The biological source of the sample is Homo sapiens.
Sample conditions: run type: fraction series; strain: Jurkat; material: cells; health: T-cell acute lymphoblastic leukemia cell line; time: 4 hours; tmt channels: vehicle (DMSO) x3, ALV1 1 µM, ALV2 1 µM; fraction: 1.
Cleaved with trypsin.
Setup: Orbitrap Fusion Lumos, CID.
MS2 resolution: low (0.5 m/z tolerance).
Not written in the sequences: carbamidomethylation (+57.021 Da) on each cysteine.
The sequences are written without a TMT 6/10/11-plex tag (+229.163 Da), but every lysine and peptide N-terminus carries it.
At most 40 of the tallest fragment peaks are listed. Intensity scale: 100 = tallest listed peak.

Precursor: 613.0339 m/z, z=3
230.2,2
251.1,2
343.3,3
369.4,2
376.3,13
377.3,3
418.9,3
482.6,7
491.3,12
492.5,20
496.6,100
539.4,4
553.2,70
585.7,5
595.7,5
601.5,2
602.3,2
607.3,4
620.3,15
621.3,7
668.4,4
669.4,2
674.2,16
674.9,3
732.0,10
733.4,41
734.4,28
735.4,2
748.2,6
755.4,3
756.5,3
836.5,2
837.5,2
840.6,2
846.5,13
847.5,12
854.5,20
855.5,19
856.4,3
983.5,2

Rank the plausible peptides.
LPVESVHILEDK [0.99]

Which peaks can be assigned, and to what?
y1 376.3, y2 491.3, y3 620.3, y4 733.4, y5 846.5, y6 983.5, y6 2+ 492.5, b1 343.3, b3 539.4, b4 668.4, b5 755.4, b6 854.5, b7 2+ 496.6, b8 2+ 553.2, b10 2+ 674.2, y3-H2O 602.3, b6-H2O 836.5, b6-H2O 2+ 418.9, y1 isotope 377.3, y3 isotope 621.3, b4 isotope 669.4